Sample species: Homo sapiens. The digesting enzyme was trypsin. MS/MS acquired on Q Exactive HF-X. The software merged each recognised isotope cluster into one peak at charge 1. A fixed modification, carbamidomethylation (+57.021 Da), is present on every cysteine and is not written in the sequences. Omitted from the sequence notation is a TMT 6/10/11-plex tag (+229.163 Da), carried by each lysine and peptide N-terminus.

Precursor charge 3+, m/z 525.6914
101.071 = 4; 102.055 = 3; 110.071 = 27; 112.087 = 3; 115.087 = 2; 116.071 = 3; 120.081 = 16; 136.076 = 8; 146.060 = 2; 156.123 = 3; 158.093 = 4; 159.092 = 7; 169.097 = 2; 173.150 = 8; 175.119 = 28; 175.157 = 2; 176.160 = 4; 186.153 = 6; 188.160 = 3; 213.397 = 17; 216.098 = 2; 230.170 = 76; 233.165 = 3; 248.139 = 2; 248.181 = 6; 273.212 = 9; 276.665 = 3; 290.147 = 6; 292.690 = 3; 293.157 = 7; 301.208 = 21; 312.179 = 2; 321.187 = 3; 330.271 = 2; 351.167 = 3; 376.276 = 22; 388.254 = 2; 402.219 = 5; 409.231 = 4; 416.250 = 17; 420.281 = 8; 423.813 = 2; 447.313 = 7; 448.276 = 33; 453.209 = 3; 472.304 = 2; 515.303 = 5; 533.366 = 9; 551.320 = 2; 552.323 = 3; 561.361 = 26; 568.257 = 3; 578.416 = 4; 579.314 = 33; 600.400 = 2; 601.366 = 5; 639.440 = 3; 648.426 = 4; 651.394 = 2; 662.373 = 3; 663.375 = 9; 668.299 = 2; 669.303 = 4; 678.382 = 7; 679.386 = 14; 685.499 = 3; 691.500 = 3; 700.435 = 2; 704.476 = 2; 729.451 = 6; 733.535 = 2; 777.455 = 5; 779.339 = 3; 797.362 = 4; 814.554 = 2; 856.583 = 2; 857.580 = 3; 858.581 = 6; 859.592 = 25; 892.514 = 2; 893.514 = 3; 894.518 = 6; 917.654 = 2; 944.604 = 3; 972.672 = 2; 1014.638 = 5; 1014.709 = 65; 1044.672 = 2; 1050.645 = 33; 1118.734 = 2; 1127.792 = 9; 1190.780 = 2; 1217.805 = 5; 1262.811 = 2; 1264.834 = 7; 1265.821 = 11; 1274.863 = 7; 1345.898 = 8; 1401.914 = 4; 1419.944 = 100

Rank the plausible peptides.
- AFLPALKK [99%]

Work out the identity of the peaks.
120.081,imm. F
230.170,whole tag
273.212,a1
301.208,b1
376.276,y1
420.281,a2
423.813,y3++
448.276,b2
533.366,a3
561.361,b3
600.400,b7++
639.440,internal PALK
729.451,b5
733.535,y2
917.654,y4
1014.709,y5
1127.792,y6
1274.863,y7

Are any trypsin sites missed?
Total missed: 1 (after K7).

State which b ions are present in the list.
b1, b2, b3, b5 and b7.

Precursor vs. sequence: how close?
A theoretical m/z of 525.6915 puts the error at -0.3 ppm.

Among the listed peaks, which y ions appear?
y1, y2, y3, y4, y5, y6 and y7.